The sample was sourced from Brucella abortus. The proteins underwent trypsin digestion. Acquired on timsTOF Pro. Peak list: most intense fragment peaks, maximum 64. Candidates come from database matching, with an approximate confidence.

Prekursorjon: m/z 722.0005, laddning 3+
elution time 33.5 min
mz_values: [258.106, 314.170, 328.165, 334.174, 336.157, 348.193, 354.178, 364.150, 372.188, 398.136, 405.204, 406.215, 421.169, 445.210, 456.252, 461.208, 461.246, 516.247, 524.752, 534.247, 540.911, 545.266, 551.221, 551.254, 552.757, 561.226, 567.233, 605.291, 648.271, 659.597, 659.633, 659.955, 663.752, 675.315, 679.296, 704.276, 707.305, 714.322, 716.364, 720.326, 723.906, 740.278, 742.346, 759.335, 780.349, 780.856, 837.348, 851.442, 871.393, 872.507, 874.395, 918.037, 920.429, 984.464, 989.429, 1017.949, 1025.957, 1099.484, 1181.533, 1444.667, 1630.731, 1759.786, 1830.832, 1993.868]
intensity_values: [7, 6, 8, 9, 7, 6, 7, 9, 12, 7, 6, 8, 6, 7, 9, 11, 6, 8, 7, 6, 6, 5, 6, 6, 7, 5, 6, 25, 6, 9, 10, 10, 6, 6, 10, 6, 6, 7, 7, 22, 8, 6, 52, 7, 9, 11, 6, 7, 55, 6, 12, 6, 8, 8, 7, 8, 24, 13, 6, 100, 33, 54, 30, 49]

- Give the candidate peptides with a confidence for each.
    LGYAEADPTFDIEGNDTAHK - 99%

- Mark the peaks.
  334.174 b3
364.150 int YAE
421.169 int GYAE
456.252 y4
516.247 b5-H2O
534.247 b5
605.291 b6
714.322 y13-NH3 2+
720.326 b7
742.346 y7
780.349 y14 2+
780.856 y14 2+ isotope
871.393 y8
984.464 y9
1025.957 y19 2+
1099.484 y10
1444.667 y13
1630.731 y15
1759.786 y16
1830.832 y17
1993.868 y18

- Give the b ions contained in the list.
  b3, b5, b6 and b7.

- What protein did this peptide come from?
  Homoserine dehydrogenase (hom, Q57CM2), residues 188 to 207.

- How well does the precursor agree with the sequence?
  By calculation the m/z is 721.9992, which means an error of +1.9 ppm.